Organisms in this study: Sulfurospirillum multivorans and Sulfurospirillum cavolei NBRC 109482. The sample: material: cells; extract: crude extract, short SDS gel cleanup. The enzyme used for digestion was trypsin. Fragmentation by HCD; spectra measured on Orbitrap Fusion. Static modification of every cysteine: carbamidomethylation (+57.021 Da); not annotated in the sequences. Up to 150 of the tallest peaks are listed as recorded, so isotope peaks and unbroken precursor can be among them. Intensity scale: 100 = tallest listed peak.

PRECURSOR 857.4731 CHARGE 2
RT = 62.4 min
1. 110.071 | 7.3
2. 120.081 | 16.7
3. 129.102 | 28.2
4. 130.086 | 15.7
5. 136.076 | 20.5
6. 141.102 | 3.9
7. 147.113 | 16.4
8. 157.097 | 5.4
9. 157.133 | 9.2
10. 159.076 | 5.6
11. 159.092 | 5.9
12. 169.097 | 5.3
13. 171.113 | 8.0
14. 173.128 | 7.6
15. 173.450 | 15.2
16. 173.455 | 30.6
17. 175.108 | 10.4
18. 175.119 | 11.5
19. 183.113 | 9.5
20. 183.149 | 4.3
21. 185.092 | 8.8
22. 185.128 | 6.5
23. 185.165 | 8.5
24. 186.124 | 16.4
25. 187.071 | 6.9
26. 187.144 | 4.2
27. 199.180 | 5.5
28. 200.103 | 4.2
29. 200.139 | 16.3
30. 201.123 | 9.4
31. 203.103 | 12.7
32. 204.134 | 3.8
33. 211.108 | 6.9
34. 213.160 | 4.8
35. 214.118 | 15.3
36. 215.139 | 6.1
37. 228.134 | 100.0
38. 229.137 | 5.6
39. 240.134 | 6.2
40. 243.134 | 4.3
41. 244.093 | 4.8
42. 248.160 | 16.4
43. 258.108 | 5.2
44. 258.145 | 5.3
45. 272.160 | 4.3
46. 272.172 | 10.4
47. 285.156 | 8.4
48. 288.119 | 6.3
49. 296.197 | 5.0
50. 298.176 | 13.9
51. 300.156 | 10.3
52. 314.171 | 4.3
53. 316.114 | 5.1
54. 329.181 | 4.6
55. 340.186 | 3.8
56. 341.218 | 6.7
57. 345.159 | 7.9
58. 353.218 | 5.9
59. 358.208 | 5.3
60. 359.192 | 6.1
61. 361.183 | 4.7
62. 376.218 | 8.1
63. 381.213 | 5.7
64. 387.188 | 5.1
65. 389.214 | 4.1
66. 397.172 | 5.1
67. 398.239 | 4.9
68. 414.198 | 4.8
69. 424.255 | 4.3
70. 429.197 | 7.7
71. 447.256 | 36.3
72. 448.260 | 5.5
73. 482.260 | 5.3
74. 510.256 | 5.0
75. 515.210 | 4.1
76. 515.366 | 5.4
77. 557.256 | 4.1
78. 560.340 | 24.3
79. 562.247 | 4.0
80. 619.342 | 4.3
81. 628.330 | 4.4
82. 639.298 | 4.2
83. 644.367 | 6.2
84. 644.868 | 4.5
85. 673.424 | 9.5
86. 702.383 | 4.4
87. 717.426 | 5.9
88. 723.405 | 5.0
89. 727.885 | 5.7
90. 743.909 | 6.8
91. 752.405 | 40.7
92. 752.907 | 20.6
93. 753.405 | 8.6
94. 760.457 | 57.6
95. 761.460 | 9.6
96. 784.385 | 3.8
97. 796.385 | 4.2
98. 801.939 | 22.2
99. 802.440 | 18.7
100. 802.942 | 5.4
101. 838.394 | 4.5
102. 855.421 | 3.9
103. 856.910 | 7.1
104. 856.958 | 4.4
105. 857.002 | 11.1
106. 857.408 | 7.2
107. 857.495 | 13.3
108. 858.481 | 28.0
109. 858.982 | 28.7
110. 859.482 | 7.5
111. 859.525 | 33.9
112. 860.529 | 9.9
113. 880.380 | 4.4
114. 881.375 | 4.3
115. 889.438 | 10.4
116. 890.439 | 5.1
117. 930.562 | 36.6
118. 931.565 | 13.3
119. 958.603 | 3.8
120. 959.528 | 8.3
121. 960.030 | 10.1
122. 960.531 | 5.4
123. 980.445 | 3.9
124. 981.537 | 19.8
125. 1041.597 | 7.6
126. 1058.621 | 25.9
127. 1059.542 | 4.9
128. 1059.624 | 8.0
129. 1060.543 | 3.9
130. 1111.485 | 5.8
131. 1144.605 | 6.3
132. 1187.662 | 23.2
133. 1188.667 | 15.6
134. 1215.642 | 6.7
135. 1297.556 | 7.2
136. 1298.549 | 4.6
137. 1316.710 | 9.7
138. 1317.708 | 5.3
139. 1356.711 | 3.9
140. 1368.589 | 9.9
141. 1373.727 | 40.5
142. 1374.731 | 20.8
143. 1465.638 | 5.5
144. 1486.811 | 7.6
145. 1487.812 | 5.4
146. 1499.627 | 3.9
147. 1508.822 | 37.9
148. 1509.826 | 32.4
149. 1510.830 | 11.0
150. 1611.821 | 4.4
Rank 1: LNIGEEQAVSLIAQTK [0.99]
Chemical formula: C74H128N20O26
Mass error: +0.5 ppm
Intensity explained: 49%
Backbone bonds with an ion: 14 of 15
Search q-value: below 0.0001
Protein match: Iron-sulfur cluster-binding/ATPase domain protein, MinD superfamily (SMUL_1672, A0AA86AM13)
Species: Sulfurospirillum multivorans
Observed mass: 1712.932 Da
Residues whose order the peaks leave open: L1-N2
Fragment assignments:
* 147.113 = y1
* 248.160 = y2
* 376.218 = y3
* 447.256 = y4
* 560.340 = y5
* 673.424 = y6
* 760.457 = y7
* 859.525 = y8
* 930.562 = y9
* 1058.621 = y10
* 1187.662 = y11
* 1316.710 = y12
* 1373.727 = y13
* 1486.811 = y14
* 743.909 = y14 2+
* 228.134 = b2
* 341.218 = b3
* 398.239 = b4
* 784.385 = b7
* 855.421 = b8
* 129.102 = y1-H2O
* 130.086 = y1-NH3
* 358.208 = y3-H2O
* 359.192 = y3-NH3
* 1041.597 = y10-NH3
* 1356.711 = y13-NH3
* 211.108 = b2-NH3
* 381.213 = b4-NH3
* 510.256 = b5-NH3
* 639.298 = b6-NH3
* 838.394 = b8-NH3
* 200.139 = a2
* 157.133 = int IA-CO
* 159.076 = int GE-CO
* 171.113 = int IG
* 173.128 = int SL-CO
* 183.113 = int SL-H2O
* 185.128 = int IA
* 187.071 = int GE
* 200.103 = int QA
* 201.123 = int SL
* 240.134 = int AVS-H2O
* 258.108 = int EQ
* 258.145 = int AVS
* 285.156 = int NIG
* 300.156 = int IGE
* 316.114 = int GEE
* 414.198 = int NIGE
* 429.197 = int IGEE
* 229.137 = b2 isotope
* 448.260 = y4 isotope
* 761.460 = y7 isotope
* 860.529 = y8 isotope
* 931.565 = y9 isotope
* 1059.624 = y10 isotope
* 1188.667 = y11 isotope
* 1317.708 = y12 isotope
* 1374.731 = y13 isotope
* 1487.812 = y14 isotope